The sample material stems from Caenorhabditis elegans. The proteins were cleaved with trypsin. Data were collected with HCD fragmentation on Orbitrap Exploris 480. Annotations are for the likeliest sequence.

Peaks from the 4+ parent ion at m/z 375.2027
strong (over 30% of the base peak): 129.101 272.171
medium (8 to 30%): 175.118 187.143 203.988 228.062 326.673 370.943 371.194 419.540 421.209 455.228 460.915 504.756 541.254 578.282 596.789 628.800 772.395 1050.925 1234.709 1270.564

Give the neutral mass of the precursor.
Take the m/z, subtract 1.00728, multiply what remains by 4, and you get 1496.782 Da.

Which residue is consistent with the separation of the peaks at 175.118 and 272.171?
The match is proline (P): gap 97.053, residue mass 97.053.

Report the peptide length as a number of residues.
Length: 13 residues.

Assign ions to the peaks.
y1 (175.118), y2 (272.171), prec-NH3^4 (370.943), prec-NH3^4 iso1 (371.194), y11^3 (419.540), b7^2 (421.209), y8^2 (455.228), y9^2 (504.756), b10-NH3^2 (541.254), y10^2 (578.282), y11^2 (628.800), y7 (772.395)

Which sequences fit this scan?
#1 KLTM(ox)VHDEAGKPR [high, 99%]

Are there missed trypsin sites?
Yes: after K1 (1 in all).

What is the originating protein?
U1 small nuclear ribonucleoprotein 70 kDa (rnp-7, Q09584), residues 132 to 144.